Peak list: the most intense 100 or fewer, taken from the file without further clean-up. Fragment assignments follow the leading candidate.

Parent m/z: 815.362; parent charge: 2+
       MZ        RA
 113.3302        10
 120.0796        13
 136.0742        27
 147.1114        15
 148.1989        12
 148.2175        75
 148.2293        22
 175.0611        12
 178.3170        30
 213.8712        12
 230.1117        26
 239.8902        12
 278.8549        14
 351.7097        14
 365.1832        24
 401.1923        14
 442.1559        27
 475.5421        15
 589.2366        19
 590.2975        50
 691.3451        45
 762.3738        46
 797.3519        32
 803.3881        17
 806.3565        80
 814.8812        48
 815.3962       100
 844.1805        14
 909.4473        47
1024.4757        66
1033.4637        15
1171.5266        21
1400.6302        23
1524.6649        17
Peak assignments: y1+ 147.1114 | y3+ 365.1832 | y6+ 590.2975 | y7+ 691.3451 | y8+ 762.3738 | y9+ 909.4473 | y10+ 1024.4757 | y11+ 1171.5266 | y13+ 1400.6302 | b2+ 230.1117 | b4-NH3+ 442.1559 | b5-NH3+ 589.2366 | precursor-H2O++ 806.3565 | imm. F 120.0796
Proposed peptides:
1. QTDNFDFATGPASMK (prob. 0.99)
Mods: none | Chemical formula: C70H104N18O25S | Theoretical neutral mass: 1628.7141 Da | Explained intensity: 50% | Bonds covered: 9 of 14

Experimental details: Species in the dataset: Yarrowia lipolytica and Rhodotorula toruloides. Conditions of this sample: strain: IFO0880; material: cells; method: label-free data-dependent acquisition, Orbitrap Fusion Lumos. Enzymatic digestion was performed using trypsin. Fragmentation used: HCD.